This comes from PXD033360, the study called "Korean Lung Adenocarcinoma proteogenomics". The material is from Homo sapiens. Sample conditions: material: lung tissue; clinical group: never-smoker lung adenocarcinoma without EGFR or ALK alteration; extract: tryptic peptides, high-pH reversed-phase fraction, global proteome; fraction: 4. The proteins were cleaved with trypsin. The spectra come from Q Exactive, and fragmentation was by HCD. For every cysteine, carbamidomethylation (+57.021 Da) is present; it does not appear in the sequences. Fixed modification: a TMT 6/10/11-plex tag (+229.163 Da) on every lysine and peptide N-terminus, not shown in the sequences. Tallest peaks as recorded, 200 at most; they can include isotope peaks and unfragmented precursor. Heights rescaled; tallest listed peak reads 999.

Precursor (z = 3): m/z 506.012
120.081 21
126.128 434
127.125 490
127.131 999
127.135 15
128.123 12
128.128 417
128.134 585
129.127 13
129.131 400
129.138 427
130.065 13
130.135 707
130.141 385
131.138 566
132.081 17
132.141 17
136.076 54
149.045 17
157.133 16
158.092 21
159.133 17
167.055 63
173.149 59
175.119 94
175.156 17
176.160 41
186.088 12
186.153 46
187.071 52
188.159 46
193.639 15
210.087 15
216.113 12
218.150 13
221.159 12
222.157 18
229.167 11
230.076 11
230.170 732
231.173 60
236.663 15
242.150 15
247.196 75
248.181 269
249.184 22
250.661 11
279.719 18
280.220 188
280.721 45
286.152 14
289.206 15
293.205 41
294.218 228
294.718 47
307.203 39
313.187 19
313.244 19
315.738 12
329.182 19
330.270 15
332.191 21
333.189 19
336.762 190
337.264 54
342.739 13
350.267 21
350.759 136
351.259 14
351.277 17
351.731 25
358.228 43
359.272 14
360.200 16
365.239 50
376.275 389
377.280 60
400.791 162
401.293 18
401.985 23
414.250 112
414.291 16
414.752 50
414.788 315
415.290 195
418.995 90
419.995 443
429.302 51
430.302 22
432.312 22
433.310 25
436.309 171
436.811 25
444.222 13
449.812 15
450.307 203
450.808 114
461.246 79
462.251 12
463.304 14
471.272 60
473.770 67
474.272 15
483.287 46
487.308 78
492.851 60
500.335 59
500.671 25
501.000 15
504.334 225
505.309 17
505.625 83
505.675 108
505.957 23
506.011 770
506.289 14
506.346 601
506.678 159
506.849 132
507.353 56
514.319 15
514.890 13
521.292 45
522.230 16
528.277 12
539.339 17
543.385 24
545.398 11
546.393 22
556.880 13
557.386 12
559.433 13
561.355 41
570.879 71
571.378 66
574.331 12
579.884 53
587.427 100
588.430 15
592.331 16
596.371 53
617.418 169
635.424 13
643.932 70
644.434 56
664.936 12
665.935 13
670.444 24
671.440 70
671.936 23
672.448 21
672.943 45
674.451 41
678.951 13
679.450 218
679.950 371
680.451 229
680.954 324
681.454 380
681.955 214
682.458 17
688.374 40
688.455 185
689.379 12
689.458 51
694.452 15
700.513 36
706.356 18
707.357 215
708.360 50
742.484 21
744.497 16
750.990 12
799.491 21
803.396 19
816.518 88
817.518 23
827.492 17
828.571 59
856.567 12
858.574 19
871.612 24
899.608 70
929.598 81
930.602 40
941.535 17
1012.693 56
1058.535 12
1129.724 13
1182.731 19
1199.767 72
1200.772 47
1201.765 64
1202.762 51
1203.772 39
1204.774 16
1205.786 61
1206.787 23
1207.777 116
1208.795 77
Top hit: KIQALQK, probability 60% or KLQALQK, probability 35%
Measured neutral mass: 1515.014 Da
Peaks accounted for for the leading candidate:
| m/z | ion |
|---|---|
| 126.128 | reporter ion |
| 127.125 | reporter ion |
| 127.131 | reporter ion |
| 127.135 | reporter ion |
| 128.123 | reporter ion |
| 128.128 | reporter ion |
| 128.134 | reporter ion |
| 129.127 | reporter ion |
| 129.131 | reporter ion |
| 129.138 | reporter ion |
| 130.135 | reporter ion |
| 130.141 | reporter ion |
| 131.138 | reporter ion |
| 132.141 | reporter ion isotope |
| 230.170 | whole tag |
| 231.173 | whole tag isotope |
| 294.218 | b1++ |
| 294.718 | b1++ isotope |
| 313.187 | internal IQA |
| 350.759 | b2++ |
| 351.259 | b2++ isotope |
| 376.275 | y1+ |
| 377.280 | y1+ isotope |
| 414.788 | b3++ |
| 415.290 | b3++ isotope |
| 450.307 | b4++ |
| 450.808 | b4++ isotope |
| 487.308 | y2-NH3+ |
| 500.335 | parent-NH3+++ |
| 500.671 | parent-NH3+++ isotope |
| 501.000 | parent-NH3+++ 2nd isotope |
| 504.334 | y2+ |
| 506.011 | parent+++ |
| 506.346 | parent+++ isotope |
| 506.678 | parent+++ 2nd isotope |
| 559.433 | a1+ |
| 570.879 | b6++ |
| 571.378 | b6++ isotope |
| 587.427 | b1+ |
| 588.430 | b1+ isotope |
| 617.418 | y3+ |
| 670.444 | y4-H2O+ |
| 688.455 | y4+ |
| 689.458 | y4+ isotope |
| 700.513 | b2+ |
| 799.491 | y5-NH3+ |
| 816.518 | y5+ |
| 817.518 | y5+ isotope |
| 828.571 | b3+ |
| 871.612 | a4+ |
| 899.608 | b4+ |
| 929.598 | y6+ |
| 930.602 | y6+ isotope |
| 1012.693 | b5+ |